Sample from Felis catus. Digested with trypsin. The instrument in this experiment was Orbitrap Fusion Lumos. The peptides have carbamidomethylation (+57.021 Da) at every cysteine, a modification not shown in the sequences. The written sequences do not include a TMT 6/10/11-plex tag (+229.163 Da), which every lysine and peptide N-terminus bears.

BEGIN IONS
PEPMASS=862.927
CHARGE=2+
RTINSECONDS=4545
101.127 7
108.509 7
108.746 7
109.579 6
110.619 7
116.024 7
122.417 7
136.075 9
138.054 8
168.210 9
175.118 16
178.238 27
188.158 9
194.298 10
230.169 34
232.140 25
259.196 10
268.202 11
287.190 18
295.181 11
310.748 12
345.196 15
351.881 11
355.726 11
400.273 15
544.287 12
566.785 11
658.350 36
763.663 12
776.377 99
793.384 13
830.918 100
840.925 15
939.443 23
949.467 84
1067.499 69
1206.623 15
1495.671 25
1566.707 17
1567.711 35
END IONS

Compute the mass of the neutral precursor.
1723.839 Da, i.e. (m/z − 1.00728) × 2.

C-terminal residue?
Arginine, i.e. R.

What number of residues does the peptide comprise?
Peptide length = 13 residues.

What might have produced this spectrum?
GLCTDYQPSLEGR, firm, 99%

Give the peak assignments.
[(136.075, "immonium Y"), (175.118, "y1"), (230.169, "intact tag"), (232.140, "y2"), (259.196, "a1"), (287.190, "b1"), (400.273, "b2"), (658.350, "y6"), (776.377, "b5"), (939.443, "b6"), (949.467, "y8"), (1067.499, "b7")]